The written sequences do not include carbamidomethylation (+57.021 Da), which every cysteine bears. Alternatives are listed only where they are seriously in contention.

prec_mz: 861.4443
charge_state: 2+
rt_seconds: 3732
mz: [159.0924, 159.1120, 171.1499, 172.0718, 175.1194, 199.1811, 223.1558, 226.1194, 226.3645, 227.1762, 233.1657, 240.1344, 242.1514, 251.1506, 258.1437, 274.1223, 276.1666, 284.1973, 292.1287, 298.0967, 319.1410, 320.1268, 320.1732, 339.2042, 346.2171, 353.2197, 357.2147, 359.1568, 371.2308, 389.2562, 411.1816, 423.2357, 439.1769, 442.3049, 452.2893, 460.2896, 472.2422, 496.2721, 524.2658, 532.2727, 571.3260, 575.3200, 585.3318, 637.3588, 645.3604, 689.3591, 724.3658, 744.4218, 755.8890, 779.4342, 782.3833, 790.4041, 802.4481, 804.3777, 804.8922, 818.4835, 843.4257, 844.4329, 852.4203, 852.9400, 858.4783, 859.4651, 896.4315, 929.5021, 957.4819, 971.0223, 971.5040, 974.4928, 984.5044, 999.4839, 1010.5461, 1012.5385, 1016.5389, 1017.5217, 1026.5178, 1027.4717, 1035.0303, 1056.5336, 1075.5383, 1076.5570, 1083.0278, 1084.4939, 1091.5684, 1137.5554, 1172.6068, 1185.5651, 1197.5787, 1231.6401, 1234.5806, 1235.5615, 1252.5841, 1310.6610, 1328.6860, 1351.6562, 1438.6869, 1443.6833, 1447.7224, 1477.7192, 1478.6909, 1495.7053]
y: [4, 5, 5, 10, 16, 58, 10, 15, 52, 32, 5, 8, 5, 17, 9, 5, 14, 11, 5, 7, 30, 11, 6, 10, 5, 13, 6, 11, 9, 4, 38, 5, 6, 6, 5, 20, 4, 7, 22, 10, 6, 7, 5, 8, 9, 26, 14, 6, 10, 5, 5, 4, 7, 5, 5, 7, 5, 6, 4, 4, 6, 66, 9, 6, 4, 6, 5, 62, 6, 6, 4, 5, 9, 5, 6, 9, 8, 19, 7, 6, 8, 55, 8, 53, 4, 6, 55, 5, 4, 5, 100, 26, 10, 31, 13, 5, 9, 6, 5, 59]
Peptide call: LLGSVDYDGINDAITR [very likely, 90%]
Modifications: none
Chemical formula: C74H120N20O27
Precursor mass error: +6.3 ppm
Share of listed intensity explained: 48%
Cleavages seen: 15 of 15
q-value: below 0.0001
Protein: Phosphatidylinositol 4-phosphate 3-kinase C2 domain-containing subunit beta (PIK3C2B, O00750)
Position in protein: 222-237
Neutral mass: 1720.874 Da
Matched peaks: 1252.5841 = y11 | 859.4651 = y8 | 974.4928 = y9 | 1495.7053 = y14 | 199.1811 = a2 | 1137.5554 = y10 | 227.1762 = b2 | 1351.6562 = y12 | 689.3591 = y6 | 460.2896 = y4 | 175.1194 = y1 | 276.1666 = y2 | 353.2197 = b4-H2O | 1438.6869 = y13 | 284.1973 = b3 | 359.1568 = internal GSVD | 371.2308 = b4 | 258.1437 = internal LGS | 240.1344 = internal LGS-H2O | 575.3200 = y5 | 802.4481 = y7 | 357.2147 = internal LGSV | 452.2893 = b5-H2O | 804.8922 = y15²⁺ | 585.3318 = b6 | 1478.6909 = y14-NH3 | 1235.5615 = y11-NH3 | 389.2562 = y3 | 1234.5806 = y11-H2O
Probably co-isolated: LCHLLGMNVMEFTR/2 at m/z 860.92, with 274.1223 = b2 | 411.1816 = b3 | 423.2357 = y3 | 524.2658 = b4 | 782.3833 = y6 | 896.4315 = y7 | 1027.4717 = y8 | 1084.4939 = y9 | 1197.5787 = y10 | 1310.6610 = y11 | 1447.7224 = y12

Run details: The sample was taken from Homo sapiens. Sample conditions: strain: MCF7; material: cells; extract: pan-14-3-3 immunoprecipitation. Proteins were proteolysed with trypsin. Which instrument and fragmentation? Orbitrap Exploris 480 and HCD.